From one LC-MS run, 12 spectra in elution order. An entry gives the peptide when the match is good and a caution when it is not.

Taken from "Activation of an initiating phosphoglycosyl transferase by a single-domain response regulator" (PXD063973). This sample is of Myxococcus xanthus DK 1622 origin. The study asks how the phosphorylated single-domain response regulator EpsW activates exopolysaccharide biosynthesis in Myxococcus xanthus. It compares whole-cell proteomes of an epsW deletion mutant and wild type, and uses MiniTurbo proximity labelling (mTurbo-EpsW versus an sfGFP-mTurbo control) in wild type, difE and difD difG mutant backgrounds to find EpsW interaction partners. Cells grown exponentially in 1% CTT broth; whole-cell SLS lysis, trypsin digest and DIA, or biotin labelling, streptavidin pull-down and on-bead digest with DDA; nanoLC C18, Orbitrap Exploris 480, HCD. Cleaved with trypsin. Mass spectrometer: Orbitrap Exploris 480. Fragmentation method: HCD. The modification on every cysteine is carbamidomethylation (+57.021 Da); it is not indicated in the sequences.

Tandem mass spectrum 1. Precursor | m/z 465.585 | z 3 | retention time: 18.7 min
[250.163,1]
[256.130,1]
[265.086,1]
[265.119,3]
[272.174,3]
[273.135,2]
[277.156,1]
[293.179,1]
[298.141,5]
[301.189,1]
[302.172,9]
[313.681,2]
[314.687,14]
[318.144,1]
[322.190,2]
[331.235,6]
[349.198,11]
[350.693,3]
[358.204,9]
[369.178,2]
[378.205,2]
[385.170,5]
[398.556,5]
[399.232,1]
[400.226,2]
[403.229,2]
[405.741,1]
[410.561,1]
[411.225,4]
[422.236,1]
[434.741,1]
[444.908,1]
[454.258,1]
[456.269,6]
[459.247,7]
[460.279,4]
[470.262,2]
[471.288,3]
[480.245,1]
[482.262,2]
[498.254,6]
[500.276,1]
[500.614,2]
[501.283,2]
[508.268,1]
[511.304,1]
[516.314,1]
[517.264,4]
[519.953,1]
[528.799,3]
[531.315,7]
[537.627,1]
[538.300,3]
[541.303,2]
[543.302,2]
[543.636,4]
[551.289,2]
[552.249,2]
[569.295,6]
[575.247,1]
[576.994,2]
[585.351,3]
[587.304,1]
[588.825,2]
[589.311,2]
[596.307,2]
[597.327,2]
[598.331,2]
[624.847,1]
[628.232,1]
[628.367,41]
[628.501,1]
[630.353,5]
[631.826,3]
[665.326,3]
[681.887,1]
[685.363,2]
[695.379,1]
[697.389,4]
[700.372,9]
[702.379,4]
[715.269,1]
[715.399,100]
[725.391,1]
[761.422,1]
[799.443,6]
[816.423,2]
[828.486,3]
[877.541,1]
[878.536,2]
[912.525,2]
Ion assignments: 272.174 [y2 +PR], 585.351 [y5 +GQK], 293.179 [y5++], 700.372 [y6 +N(deam)], 350.693 [y6++], 799.443 [y7 +V], 400.226 [y7++], 912.525 [y8 +L], 538.300 [y9++ +Y], 588.825 [y10++ +T], 596.307 [b5], 695.379 [b6 +V], 511.304 [y4-NH3]
Candidate peptides:
- FATYLVN(deam)GQKPR: fair, 70%
- FATYIVN(deam)GQKPR: speculative, 5%
- something else: speculative, 25%

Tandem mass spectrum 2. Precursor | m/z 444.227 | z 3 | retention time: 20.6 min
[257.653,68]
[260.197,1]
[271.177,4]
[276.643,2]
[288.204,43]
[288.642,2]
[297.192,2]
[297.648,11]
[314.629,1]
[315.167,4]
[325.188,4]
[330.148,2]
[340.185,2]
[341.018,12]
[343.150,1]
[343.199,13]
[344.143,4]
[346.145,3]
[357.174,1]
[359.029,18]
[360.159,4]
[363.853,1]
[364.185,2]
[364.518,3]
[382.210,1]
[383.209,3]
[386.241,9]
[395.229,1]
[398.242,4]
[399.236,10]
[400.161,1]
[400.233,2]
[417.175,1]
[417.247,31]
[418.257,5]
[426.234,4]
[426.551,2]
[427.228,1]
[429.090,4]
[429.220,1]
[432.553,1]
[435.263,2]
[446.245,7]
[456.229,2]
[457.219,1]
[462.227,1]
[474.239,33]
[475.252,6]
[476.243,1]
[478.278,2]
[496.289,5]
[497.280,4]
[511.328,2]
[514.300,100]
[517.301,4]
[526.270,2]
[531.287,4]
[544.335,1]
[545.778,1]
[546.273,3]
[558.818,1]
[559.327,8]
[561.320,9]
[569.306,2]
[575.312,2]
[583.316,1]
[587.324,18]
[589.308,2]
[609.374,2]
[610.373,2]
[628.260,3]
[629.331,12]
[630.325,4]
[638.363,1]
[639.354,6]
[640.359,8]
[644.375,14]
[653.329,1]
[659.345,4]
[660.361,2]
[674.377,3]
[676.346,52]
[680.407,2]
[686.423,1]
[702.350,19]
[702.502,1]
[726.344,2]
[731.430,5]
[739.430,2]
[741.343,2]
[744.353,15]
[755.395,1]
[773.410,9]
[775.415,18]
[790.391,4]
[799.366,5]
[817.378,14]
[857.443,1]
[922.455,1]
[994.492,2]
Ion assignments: 288.204 [y2 +LR], 417.247 [y3 +E], 514.300 [y4 +P], 257.653 [y4++], 629.331 [y5 +D], 315.167 [y5++], 744.353 [y6 +D], 857.443 [y7 +L], 429.220 [y7++], 343.199 [b3 +KVD], 474.239 [b4 +M], 587.324 [b5 +L], 702.350 [b6 +D], 817.378 [b7 +D], 271.177 [y2-NH3], 399.236 [y3-H2O], 496.289 [y4-H2O], 726.344 [y6-H2O], 325.188 [b3-H2O], 456.229 [b4-H2O], 799.366 [b7-H2O], 446.245 [a4], 559.327 [a5], 340.185 [int. PEL], 344.143 [int. LDD], 346.145 [int. VDM], 360.159 [int. DML]
Candidate peptides:
- KVDMLDDPELR: firm, 99%

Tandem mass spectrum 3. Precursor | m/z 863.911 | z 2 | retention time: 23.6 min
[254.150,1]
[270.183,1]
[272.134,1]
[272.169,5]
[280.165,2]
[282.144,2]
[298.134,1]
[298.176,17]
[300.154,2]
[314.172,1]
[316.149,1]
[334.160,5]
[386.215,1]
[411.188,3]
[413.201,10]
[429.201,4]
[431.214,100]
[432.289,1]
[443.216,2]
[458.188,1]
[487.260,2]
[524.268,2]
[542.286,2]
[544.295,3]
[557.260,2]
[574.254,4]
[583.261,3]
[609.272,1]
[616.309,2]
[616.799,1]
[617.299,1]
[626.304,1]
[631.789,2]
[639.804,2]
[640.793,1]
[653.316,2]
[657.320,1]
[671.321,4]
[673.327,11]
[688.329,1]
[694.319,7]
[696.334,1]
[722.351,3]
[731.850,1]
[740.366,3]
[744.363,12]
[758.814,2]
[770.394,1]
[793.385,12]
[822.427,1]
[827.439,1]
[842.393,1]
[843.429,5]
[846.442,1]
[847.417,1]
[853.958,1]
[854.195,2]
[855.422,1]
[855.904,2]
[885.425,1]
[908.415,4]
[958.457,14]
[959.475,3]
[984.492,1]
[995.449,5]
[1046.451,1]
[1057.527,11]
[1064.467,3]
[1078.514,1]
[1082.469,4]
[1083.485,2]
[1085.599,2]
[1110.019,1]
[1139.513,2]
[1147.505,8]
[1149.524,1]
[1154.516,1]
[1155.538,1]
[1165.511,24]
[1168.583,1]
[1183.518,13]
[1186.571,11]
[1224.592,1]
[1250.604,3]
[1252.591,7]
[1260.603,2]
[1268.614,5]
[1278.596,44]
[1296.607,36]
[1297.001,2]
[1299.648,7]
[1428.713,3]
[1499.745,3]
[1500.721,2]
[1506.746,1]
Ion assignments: 334.160 [y3 +LSD], 431.214 [y4 +P], 544.295 [y5 +I], 458.188 [b5], 557.260 [b6 +V], 694.319 [b7 +H], 793.385 [b8 +V], 908.415 [b9 +D], 995.449 [b10 +S], 1082.469 [b11 +S], 1183.518 [b12 +T], 1296.607 [b13 +I], 1506.746 [b15 +PL], 316.149 [y3-H2O], 413.201 [y4-H2O], 626.304 [y12-H2O++], 1064.467 [b11-H2O], 1165.511 [b12-H2O], 583.261 [b12-H2O++], 1278.596 [b13-H2O], 639.804 [b13-H2O++], 688.329 [b14-H2O++], 1268.614 [a13], 280.165 [int. PLS-H2O], 298.176 [int. PLS]
Candidate peptides:
- AAEDAVHVDSSTIPLSD: firm, 99%
From protein: Cytidylate kinase (cmk, Q1D557)
Protein positions: 197-213

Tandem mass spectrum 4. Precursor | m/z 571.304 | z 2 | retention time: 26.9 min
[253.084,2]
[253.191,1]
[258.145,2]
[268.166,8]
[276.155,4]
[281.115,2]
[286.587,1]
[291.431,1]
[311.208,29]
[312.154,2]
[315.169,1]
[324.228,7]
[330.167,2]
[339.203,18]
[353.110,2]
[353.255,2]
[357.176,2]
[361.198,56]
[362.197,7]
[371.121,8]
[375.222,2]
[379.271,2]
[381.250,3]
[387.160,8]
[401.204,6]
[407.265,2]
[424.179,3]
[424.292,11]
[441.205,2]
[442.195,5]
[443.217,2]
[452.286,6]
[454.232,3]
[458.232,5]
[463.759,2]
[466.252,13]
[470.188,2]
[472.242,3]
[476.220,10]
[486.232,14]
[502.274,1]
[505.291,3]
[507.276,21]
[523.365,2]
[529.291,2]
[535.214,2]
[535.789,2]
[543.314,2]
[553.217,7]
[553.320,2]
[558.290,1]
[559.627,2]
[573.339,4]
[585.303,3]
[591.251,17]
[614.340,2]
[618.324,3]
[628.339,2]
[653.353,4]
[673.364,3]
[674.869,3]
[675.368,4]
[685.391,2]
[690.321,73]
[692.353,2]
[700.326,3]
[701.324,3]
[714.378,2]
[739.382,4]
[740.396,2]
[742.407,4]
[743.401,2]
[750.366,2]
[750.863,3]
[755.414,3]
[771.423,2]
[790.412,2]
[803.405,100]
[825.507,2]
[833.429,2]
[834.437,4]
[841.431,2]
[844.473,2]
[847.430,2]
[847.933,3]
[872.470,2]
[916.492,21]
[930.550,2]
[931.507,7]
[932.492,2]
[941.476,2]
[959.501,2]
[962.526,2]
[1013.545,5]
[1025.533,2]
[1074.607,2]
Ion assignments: 361.198 [y2 +WR], 476.220 [y3 +D], 591.251 [y4 +D], 690.321 [y5 +V], 803.405 [y6 +I], 916.492 [y7 +I], 1013.545 [y8 +P], 507.276 [y8++], 535.789 [y9++ +G], 339.203 [b4], 452.286 [b5 +I], 311.208 [a4], 424.292 [a5], 268.166 [int. GPI], 324.228 [int. PII], 381.250 [int. GPII], 443.217 [int. IVDD], 653.353 [int. PIIVDD]
Candidate peptides:
- AGPIIVDDWR: firm, 99%
From protein: NADH-quinone oxidoreductase subunit D (nuoD, Q1D8S7)
Protein positions: 305-314

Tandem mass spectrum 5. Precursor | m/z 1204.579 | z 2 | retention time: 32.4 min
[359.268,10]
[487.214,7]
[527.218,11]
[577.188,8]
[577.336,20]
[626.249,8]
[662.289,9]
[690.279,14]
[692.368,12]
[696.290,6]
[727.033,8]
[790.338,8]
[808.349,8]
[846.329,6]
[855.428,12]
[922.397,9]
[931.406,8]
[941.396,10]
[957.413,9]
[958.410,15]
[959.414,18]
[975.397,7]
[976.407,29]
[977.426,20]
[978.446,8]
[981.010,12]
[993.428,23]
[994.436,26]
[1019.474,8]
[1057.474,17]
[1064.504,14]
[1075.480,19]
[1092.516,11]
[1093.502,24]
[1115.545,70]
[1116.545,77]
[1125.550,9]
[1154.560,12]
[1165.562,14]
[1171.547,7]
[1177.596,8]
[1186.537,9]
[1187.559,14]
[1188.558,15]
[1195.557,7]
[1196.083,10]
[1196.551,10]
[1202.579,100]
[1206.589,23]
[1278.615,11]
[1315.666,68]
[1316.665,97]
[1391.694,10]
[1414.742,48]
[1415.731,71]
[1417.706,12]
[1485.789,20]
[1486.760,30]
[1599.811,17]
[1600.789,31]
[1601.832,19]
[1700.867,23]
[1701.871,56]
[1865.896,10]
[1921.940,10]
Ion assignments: 359.268 [y3 +LVK], 577.336 [y5 +SM], 692.368 [y6 +D], 855.428 [y7 +Y], 1115.545 [y9 +PY], 1202.579 [y10 +S], 1315.666 [y11 +I], 1414.742 [y12 +V], 1485.789 [y13 +A], 1599.811 [y14 +N], 1700.867 [y15 +T], 487.214 [b5], 808.349 [b8 +GYT], 922.397 [b9 +N], 993.428 [b10 +A], 1092.516 [b11 +V], 527.218 [b6-NH3], 690.279 [b7-NH3], 790.338 [b8-H2O], 976.407 [b10-NH3], 1075.480 [b11-NH3], 1187.559 [b12-H2O], 1188.558 [b12-NH3], 1064.504 [a11], 1195.557 [p-NH3++], 626.249 [int. PYYDS], 994.436 [b10 iso1], 1116.545 [y9 iso1], 1316.665 [y11 iso1], 1701.871 [y15 iso1]
Candidate peptides:
- LDGSNGYTNAVISPYYDSMLVK isolated at M+1: firm, 99%
From protein: Pyruvate carboxylase (pyc, Q1D5L2)
Protein positions: 381-402

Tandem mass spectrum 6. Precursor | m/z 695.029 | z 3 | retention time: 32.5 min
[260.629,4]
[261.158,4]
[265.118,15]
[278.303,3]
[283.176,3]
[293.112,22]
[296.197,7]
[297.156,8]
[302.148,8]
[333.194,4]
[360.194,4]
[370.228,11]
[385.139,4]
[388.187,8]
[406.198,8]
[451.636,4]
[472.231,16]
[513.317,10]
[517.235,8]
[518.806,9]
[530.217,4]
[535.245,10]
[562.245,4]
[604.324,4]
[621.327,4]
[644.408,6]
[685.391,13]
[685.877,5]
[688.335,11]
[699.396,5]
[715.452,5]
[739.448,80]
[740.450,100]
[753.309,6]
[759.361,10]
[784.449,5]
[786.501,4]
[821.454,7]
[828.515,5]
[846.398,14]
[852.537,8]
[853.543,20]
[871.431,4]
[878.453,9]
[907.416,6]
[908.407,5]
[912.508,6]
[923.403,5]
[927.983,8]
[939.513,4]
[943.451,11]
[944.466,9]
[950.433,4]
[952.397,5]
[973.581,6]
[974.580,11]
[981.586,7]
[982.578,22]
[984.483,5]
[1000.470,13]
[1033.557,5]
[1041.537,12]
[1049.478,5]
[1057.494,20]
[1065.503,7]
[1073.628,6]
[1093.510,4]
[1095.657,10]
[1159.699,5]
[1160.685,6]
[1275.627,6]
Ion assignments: 688.335 [y6], 759.361 [y7 +A], 846.398 [y8 +S], 943.451 [y9 +P], 472.231 [y9++], 1000.470 [y10 +G], 1057.494 [y11 +G], 784.449 [b7], 912.508 [b8 +Q], 939.513 [b18++], 296.197 [b3-H2O], 1041.537 [p++]
Candidate peptides:
- LTVLDLEQLGGPSATRPEGE isolated at M+1: good, 90%
From protein: Chemotaxis protein CheW (cheW, Q1D8X1)
Protein positions: 175-194

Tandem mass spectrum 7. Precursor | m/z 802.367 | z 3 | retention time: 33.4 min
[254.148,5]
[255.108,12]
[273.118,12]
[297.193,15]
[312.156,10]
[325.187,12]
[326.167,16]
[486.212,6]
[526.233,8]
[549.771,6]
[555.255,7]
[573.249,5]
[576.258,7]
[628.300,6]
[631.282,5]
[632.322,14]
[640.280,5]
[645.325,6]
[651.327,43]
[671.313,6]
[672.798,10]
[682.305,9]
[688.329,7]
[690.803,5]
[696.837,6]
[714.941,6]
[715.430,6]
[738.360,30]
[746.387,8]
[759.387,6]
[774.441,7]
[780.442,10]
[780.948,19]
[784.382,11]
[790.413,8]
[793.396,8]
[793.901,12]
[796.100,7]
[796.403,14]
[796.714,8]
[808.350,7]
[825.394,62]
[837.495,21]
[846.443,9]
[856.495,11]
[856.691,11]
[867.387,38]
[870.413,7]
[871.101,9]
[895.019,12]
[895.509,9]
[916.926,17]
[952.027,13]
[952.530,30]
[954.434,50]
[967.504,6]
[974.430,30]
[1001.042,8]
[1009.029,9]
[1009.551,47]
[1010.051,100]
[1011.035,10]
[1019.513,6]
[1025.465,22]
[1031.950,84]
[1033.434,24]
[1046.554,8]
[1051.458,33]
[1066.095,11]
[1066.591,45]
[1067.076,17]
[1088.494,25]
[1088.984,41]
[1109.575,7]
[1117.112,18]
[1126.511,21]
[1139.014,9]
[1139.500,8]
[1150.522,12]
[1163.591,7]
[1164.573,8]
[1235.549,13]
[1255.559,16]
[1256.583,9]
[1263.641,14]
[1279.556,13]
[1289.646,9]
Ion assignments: 651.327 [y5], 326.167 [y5++], 738.360 [y6 +S], 825.394 [y7 +S], 954.434 [y8 +E], 1025.465 [y9 +A], 1126.511 [y10 +T], 1255.559 [y11 +E], 867.387 [y15++], 916.926 [y16++ +V], 974.430 [y17++ +D], 1031.950 [y18++ +D], 1088.494 [y19++ +L], 1139.014 [y20++ +T], 573.249 [b6], 1051.458 [b10], 1150.522 [b11 +V], 1279.556 [b12 +E], 808.350 [y7-NH3], 555.255 [y10-NH3++], 325.187 [b4-H2O], 1033.434 [b10-H2O]
Candidate peptides:
- AGTLDDVEVEVETAESSPTFMR, carrying a sodium ion in place of a proton (+21.982 Da) at an undetermined site: good, 90%
From protein: ATP-dependent protease ATPase subunit HslU (hslU, Q1D801)
Protein positions: 176-197

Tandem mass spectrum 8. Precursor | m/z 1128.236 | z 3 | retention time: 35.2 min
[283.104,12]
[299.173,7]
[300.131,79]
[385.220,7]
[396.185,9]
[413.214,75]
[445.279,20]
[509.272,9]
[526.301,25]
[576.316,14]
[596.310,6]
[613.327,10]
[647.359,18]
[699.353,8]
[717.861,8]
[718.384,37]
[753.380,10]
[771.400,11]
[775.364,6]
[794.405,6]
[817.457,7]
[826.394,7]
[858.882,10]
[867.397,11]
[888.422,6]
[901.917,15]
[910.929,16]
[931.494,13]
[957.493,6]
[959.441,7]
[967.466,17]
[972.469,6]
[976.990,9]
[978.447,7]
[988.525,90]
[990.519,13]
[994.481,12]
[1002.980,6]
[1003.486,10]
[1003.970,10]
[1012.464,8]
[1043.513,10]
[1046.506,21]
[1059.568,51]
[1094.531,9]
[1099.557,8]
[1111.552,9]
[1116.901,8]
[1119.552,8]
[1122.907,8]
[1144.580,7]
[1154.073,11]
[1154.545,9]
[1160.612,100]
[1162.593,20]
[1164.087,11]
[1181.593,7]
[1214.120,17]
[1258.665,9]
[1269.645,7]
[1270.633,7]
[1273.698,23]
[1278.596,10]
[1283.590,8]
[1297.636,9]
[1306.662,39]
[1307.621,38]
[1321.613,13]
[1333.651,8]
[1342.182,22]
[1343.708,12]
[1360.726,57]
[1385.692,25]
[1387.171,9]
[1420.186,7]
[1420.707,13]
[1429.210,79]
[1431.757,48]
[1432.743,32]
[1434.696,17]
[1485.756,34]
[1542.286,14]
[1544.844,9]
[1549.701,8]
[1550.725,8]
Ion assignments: nothing assigned
Candidate peptides: no peptide assigned

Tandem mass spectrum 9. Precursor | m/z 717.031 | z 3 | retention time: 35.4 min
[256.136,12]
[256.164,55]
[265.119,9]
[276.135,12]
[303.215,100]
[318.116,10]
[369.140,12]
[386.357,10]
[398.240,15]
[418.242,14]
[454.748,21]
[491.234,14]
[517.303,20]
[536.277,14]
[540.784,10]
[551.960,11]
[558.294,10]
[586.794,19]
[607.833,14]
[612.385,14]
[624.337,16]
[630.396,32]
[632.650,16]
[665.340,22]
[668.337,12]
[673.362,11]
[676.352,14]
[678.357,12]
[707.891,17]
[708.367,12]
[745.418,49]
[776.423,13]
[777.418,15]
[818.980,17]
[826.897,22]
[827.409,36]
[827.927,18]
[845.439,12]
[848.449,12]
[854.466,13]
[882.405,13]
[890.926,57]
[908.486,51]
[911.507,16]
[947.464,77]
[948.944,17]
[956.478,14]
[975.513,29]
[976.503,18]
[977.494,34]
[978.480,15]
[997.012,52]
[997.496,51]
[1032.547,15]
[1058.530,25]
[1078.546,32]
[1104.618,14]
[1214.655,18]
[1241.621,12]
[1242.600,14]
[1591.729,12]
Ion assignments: 303.215 [y2 +KR], 418.242 [y3 +D], 517.303 [y4 +V], 630.396 [y5 +L], 745.418 [y6 +D], 908.486 [y7 +Y], 454.748 [y7++], 536.277 [y8++ +Y], 586.794 [y9++ +T], 826.897 [y13++], 890.926 [y14++ +Q], 947.464 [y15++ +L], 997.012 [y16++ +V], 256.164 [b3 +GVV], 848.449 [b8], 977.494 [b9 +E], 1078.546 [b10 +T], 1241.621 [b11 +Y], 612.385 [y5-H2O], 882.405 [y14-NH3++], 265.119 [int. TY]
Candidate peptides:
- GVVLQDTLETYYDLVDKR with a sodium ion in place of a proton (+21.982 Da) (unlocalised): good, 90%
From protein: 4-hydroxyphenylpyruvate dioxygenase (hppD, Q1D8M0)
Protein positions: 260-277

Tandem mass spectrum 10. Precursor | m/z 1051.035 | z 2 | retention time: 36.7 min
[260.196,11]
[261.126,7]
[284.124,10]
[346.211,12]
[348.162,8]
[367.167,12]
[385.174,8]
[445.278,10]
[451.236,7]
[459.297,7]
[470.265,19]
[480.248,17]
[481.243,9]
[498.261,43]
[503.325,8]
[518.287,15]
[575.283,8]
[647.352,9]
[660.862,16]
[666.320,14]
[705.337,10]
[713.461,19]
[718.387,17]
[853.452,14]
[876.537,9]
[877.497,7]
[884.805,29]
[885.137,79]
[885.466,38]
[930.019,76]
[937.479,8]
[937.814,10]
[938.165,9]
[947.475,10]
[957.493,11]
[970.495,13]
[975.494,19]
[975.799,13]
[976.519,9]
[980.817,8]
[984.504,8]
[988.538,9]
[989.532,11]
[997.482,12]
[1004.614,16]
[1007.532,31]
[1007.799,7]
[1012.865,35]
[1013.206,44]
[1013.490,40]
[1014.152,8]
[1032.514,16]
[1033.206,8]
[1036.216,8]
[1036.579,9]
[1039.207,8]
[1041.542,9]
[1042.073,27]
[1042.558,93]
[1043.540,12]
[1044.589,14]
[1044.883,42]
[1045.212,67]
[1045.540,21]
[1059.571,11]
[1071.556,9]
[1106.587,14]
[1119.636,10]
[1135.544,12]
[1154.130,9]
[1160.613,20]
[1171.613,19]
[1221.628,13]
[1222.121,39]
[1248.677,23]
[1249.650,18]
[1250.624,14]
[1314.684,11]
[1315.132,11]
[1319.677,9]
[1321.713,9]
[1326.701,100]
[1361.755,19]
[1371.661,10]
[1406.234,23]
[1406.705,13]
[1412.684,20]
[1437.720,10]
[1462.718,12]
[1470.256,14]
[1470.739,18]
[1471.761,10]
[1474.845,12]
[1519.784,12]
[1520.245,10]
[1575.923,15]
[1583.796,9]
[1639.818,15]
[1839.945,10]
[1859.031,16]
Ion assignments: 451.236 [y3 +FER], 666.320 [y5 +TN], 1007.532 [y8 +DLL], 1249.650 [y11 +NGA], 1412.684 [y12 +Y], 1639.818 [y15 +GGL], 1839.945 [y17 +SL], 261.126 [b2 +IM(ox)], 348.162 [b3 +S], 575.283 [b6 +LGG], 947.475 [b9-H2O], 1041.542 [p-H2O++]
Candidate peptides:
- IM(ox)SLGGLYNGADLLTNFER isolated at M+1: speculative, 25%
- something else: fair, 75%

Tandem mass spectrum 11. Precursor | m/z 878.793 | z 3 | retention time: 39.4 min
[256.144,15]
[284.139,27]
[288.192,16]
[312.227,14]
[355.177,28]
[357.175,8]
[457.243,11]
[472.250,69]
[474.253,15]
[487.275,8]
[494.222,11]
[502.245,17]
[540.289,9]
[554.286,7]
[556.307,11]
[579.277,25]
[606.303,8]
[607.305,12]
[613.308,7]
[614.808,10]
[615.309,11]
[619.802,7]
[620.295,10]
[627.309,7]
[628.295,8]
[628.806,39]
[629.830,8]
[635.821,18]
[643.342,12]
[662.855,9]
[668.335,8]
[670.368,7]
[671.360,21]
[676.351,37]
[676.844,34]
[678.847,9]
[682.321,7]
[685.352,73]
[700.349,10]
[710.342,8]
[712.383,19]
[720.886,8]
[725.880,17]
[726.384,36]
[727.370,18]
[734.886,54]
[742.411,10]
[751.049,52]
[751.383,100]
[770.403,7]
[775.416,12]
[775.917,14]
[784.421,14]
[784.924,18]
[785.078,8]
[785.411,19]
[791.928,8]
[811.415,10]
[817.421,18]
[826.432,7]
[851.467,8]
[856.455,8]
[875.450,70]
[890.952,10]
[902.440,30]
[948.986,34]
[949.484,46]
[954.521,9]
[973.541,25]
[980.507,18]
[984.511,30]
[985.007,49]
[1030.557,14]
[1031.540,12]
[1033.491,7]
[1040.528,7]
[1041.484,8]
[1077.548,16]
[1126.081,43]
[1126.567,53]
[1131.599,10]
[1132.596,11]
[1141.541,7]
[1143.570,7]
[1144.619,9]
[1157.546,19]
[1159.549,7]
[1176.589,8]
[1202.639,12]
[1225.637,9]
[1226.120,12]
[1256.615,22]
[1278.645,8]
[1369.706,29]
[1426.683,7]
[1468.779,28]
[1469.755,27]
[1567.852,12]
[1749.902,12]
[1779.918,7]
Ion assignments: 472.250 [y4], 902.440 [y8], 606.303 [y11++ +TAH], 1426.683 [y13 +QS], 1749.902 [y16 +PLL], 875.450 [y16++], 948.986 [y17++ +F], 984.511 [y18++ +A], 1077.548 [y19++ +W], 1126.081 [y20++ +P], 1176.589 [y21++ +T], 949.484 [y17++ iso1], 985.007 [y18++ iso1]
Candidate peptides:
- ALPTPWAFPLLQSTAHPAFDPAER isolated at M+1: good, 90%
From protein: Dioxygenase (MXAN_4050, Q1D545)
Protein positions: 229-252

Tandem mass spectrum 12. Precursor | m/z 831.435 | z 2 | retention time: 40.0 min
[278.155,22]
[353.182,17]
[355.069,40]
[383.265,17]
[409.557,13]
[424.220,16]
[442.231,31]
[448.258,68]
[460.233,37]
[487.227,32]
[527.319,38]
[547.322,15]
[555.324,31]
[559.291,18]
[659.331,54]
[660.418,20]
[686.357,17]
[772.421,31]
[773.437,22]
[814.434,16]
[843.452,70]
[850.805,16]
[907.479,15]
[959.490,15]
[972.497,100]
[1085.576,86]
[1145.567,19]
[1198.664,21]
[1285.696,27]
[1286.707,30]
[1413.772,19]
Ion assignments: 460.233 [y4], 659.331 [y6 +AQ], 772.421 [y7 +L], 843.452 [y8 +A], 972.497 [y9 +E], 1085.576 [y10 +L], 1198.664 [y11 +L], 1285.696 [y12 +S], 559.291 [b6-H2O], 1286.707 [y12 iso1]
Candidate peptides:
- FTGASLLEALAQGPMR: firm, 99%
From protein: TIGR02270 family protein (MXAN_2095, Q1DAK0)
Protein positions: 362-377